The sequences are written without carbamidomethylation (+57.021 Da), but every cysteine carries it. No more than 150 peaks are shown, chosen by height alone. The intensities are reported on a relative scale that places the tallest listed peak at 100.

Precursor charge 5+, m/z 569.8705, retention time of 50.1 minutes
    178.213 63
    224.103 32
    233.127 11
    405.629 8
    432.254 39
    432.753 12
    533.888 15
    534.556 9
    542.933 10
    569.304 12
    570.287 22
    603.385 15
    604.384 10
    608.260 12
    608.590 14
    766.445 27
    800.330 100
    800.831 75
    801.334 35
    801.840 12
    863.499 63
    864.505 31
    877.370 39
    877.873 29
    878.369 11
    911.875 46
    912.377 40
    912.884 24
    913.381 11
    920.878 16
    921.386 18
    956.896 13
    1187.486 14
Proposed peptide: YCRPESQEHPEADPGSAAPYLK(gg)TK - 85%; something else - 15%
Formula: C122H185N35O42S | Theoretical neutral mass: 2844.3137 Da | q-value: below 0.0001 | Protein: Signal transducer and activator of transcription 3 (STAT3, P40763) | Location: 686-709 | Organism: Homo sapiens | Neutral mass: 2844.316 Da | Residues the ladder does not order: Y1-H9, P10-D13, P14-G15, L21-K24
Annotated peaks: y6++ 432.254, y6++ M+1 432.753, b13+++ 533.888, y4 603.385, y4 M+1 604.384, y5 766.445, b13++ 800.330, b13++ M+1 800.831, b13++ M+2 801.334, b13++ M+3 801.840, y6 863.499, y6 M+1 864.505, b15++ 877.370, b15++ M+1 877.873, b15++ M+2 878.369, b16-H2O++ 911.875, b16-H2O++ M+1 912.377, b16-H2O++ M+2 912.884, b16-H2O++ M+3 913.381, b16++ 920.878, b16++ M+1 921.386, b9 1187.486

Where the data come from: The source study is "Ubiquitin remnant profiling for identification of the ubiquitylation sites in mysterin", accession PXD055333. The origin of the sample is Homo sapiens. Conditions of this sample: strain: HEK293T; material: cells; extract: K-ε-GG ubiquitin remnant peptide enrichment. Enzyme: trypsin. Instrument and fragmentation method: Orbitrap Fusion Lumos, HCD.